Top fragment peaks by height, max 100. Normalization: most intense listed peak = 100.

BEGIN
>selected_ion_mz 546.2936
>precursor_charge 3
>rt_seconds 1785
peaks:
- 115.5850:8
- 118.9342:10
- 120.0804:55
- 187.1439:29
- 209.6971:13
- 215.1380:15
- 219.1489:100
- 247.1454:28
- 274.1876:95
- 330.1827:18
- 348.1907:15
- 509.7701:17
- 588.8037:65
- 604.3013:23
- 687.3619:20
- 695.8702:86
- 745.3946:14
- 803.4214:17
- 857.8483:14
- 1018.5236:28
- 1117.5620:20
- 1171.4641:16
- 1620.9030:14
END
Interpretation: FVTLSATNAKTNDVR [99%]
Calculated mass: 1635.8580 Da
Error: +0.6 ppm
Species: Homo sapiens
Neutral mass: 1635.859 Da
Peak annotations: y(2) = 274.1876; y(5) = 604.3013; y(7) = 803.4214; y(9) = 1018.5236; y(9)^2 = 509.7701; y(11)^2 = 588.8037; y(13)^2 = 695.8702; y(14)^2 = 745.3946; b(2) = 247.1454; b(3) = 348.1907; y(13)-NH3^2 = 687.3619; b(3)-H2O = 330.1827; a(2) = 219.1489; TL-CO internal = 187.1439; TL internal = 215.1380; immonium F = 120.0804

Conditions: Species sampled: Homo sapiens. The sample: strain: HAP1; material: cells; genotype: ADO knockout, transfected with JUNB-FLAG plasmid; health: chronic myelogenous leukemia derived cell line; treatment: non-targeting control siRNA; dose: 25 nM siRNA; medium: IMDM; extract: JUNB-FLAG immunoprecipitation (Flag-Trap), Arg-C digest. Peptides were fragmented with HCD and the spectra were recorded on Orbitrap Eclipse.